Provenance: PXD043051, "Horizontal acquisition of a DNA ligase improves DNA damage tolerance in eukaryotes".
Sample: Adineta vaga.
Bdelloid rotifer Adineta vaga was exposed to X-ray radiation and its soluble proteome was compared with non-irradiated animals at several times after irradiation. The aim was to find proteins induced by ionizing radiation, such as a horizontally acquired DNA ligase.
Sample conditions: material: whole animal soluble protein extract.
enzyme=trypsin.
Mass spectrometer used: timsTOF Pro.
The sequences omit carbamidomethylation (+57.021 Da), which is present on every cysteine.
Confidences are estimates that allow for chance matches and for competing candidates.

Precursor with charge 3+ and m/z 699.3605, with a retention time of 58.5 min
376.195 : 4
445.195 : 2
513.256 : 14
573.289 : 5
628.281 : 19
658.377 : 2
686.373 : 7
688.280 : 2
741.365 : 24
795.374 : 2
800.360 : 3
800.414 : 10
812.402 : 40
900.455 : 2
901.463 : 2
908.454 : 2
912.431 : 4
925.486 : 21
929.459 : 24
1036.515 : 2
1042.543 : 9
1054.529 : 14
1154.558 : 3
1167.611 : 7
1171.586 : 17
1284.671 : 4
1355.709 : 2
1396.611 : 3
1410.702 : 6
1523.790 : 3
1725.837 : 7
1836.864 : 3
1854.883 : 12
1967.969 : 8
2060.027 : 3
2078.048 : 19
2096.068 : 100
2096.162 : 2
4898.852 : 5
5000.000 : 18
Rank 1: KLESDINELEIALDHSNR 99%
Chemical formula: C88H146N26O33 | Bonds covered: 14 of 17 | Measured neutral mass: 2095.060 Da | Order taken from the database: S4-D5, S16-R18
Fragment ions:
y3: 376.195
internal LESD: 445.195
y4: 513.256
b5: 573.289
y5: 628.281
a6: 658.377
b6: 686.373
y6: 741.365
y7-NH3: 795.374
b7: 800.414
y7: 812.402
a8: 901.463
y8-NH3: 908.454
b8-NH3: 912.431
y8: 925.486
b8: 929.459
y9-H2O: 1036.515
b9: 1042.543
y9: 1054.529
b10-NH3: 1154.558
y10: 1167.611
b10: 1171.586
b11: 1284.671
b12: 1355.709
y12: 1410.702
y13: 1523.790
y15: 1725.837
y16-H2O: 1836.864
y16: 1854.883
y17: 1967.969
parent: 2096.068